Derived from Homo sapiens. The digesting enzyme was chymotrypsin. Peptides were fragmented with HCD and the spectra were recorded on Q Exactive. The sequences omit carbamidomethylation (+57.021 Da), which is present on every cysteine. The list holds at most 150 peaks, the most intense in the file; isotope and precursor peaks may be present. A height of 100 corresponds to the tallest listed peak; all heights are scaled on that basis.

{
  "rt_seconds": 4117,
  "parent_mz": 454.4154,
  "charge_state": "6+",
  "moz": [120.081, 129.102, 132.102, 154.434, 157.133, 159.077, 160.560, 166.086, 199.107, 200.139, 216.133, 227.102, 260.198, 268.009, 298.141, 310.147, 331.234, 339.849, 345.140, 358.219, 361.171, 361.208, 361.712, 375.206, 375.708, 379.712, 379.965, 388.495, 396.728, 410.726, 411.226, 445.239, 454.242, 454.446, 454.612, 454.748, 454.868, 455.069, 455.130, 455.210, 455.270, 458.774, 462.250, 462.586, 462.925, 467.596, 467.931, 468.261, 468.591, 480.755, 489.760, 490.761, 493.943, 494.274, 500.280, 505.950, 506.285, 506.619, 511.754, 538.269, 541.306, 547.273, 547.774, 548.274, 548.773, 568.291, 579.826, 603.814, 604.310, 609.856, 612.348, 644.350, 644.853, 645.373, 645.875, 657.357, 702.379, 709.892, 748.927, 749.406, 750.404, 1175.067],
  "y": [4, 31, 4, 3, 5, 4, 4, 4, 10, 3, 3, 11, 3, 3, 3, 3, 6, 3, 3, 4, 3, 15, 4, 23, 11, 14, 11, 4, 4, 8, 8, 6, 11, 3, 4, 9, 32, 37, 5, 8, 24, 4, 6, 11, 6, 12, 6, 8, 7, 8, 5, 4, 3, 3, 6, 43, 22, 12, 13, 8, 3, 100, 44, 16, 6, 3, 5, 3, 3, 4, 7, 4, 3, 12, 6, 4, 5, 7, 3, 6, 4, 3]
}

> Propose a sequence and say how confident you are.
ALERAAHASADLPEASSKKAEKEAKL (confidence 99%)

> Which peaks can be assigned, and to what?
132.102: y1
157.133: a2
159.077: internal AS
199.107: internal PE-CO
200.139: internal KA
216.133: internal SK
227.102: internal PE
260.198: y2
298.141: internal PEA
331.234: y3
345.140: internal ASAD
375.206: b7 2+
375.708: b7 2+ iso1
410.726: b8 2+
411.226: internal LPEA
445.239: b9-H2O 2+
455.210: internal DLPE
458.774: y8 2+
480.755: b10-H2O 2+
489.760: b10 2+
505.950: y14 3+
506.285: y14 3+ iso1
506.619: y14 3+ iso2
538.269: b11-H2O 2+
541.306: b5
547.273: b11 2+
547.774: b11 2+ iso1
548.274: b11 2+ iso2
548.773: b11 2+ iso3
603.814: b12 2+
604.310: b12 2+ iso1
609.856: y11 2+
612.348: b6
645.373: y12 2+
645.875: y12 2+ iso1
709.892: y13 2+
749.406: b7
750.404: b7 iso1

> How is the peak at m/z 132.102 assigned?
The signal at m/z 132.102 is annotated y1: the last residue (L), charge 1+.